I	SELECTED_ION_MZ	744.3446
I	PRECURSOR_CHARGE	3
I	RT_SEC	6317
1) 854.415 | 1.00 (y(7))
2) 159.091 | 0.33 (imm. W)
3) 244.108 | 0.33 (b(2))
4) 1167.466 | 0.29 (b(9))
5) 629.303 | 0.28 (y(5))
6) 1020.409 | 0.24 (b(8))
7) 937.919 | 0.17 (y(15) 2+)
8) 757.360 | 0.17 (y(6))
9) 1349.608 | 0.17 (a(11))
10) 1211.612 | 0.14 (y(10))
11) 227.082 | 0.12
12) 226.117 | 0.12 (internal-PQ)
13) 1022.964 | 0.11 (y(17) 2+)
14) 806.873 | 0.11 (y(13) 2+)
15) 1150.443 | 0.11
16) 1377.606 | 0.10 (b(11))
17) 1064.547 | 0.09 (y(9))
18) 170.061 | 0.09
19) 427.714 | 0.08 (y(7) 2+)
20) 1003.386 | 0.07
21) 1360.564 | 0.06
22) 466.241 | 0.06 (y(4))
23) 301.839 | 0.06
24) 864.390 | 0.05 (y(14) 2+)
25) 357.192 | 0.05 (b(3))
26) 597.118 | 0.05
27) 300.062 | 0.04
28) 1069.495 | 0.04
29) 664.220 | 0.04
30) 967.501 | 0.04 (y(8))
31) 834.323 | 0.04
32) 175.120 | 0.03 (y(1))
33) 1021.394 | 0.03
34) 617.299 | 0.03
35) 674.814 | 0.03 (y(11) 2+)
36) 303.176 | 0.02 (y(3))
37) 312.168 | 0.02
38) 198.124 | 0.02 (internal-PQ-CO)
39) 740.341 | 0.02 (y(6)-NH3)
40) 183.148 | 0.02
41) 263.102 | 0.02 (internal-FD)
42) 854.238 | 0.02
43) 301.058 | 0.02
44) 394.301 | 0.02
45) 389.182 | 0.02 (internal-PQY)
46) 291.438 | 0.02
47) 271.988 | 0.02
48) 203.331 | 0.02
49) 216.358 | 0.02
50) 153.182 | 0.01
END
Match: WGIFDTYDFPLPQYYAGR with a sodium ion in place of a proton (+21.982 Da); the site is not settled (90%)
Taxon: Sordaria macrospora

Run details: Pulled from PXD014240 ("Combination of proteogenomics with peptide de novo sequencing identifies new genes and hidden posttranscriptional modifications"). organism=Sordaria macrospora. Conditions of this sample: strain: R19027 (wild type); genotype: wild type; genome: PRJNA391581; material: mycelium; time: 7 days; medium: BMM liquid medium; method: trypsin digestion, pH 8. The enzyme used for digestion was trypsin.